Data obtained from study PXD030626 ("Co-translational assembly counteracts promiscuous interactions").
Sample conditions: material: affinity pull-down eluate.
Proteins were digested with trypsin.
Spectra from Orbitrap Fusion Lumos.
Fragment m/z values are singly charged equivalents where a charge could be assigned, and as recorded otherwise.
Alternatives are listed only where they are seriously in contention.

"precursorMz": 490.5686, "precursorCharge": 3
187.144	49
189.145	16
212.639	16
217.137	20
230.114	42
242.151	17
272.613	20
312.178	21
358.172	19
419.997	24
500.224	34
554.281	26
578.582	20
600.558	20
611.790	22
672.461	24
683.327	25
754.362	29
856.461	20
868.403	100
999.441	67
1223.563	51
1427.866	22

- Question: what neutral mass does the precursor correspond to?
  1468.684 Da. Working: subtract the proton mass 1.00728 from the m/z, then multiply by 3.

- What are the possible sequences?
  TQQIMNAENQHR
Certainty: 0.99

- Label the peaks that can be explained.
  {"230.114": "b2+", "242.151": "internal QI", "312.178": "y2+", "358.172": "b3+", "500.224": "y8++", "554.281": "y4+", "611.790": "y10-H2O++", "683.327": "y5+", "754.362": "y6+", "868.403": "y7+", "999.441": "y8+", "1223.563": "y10-NH3+"}

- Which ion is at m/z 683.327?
  mz=683.327; ion=y5+; description=the last 5 residues (ENQHR), charge 1+

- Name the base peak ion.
  The peak at m/z 868.403 is assigned to y7+, which represents the last 7 residues (NAENQHR), charge 1+.